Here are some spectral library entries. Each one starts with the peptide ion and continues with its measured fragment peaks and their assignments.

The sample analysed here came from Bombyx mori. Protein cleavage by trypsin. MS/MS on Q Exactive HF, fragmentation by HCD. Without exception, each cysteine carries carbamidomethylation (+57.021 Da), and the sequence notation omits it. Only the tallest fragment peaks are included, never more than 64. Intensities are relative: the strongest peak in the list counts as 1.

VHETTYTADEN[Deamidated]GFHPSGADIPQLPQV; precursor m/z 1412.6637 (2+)
126.055[0.145];129.103[0.056];136.076[0.070] immonium Y;138.055[0.279];144.066[0.089];156.967[0.047];157.013[0.053];157.023[0.095]
157.079[0.057];166.062[0.115];168.066[0.077];175.120[0.070];186.077[0.126];198.125[0.091] int PQ-CO;204.088[0.255];209.141[0.068] a_2
220.109[0.114];226.120[0.722] int PQ;228.135[0.083] y_2-H2O;229.119[0.066] y_2-NH3;237.136[0.429] b_2;246.146[0.097] y_2;267.110[0.047] int HE;326.172[0.113] y_3-NH3
339.204[0.260] int IPQ;343.199[1.000] y_3;366.179[0.287] b_3;456.284[0.178] y_4;467.227[0.083] b_4;531.273[0.061];532.250[0.043];541.264[0.046] int PSGADI
550.264[0.081] b_5-H2O;568.275[0.062] b_5;681.396[0.425] y_6;713.329[0.082] b_6-H2O;731.339[0.101] b_6;794.481[0.093] y_7;814.377[0.057] b_7-H2O;832.385[0.064] b_7
879.462[0.064];882.415[0.049];885.415[0.049] b_8-H2O;903.427[0.065] b_8;1015.925[0.096] b_19(2+);1018.452[0.109] b_9;1072.468[0.111] b_20(2+);1147.493[0.084] b_10
1185.027[0.123] b_22(2+);1220.611[0.045];1221.646[0.086] y_12;1222.673[0.045];1241.567[0.216] b_23(2+);1262.520[0.138] b_11;1354.621[0.056] y_25-NH3(2+);1360.172[0.080]
1403.656[0.067] parent-H2O(2+);1404.157[0.134] parent-NH3(2+);1466.613[0.059] b_13;1562.804[0.069] y_15;1576.675[0.043];1603.672[0.137] b_14;2030.846[0.103] b_19;2143.935[0.095] b_20
Reliability: 0.99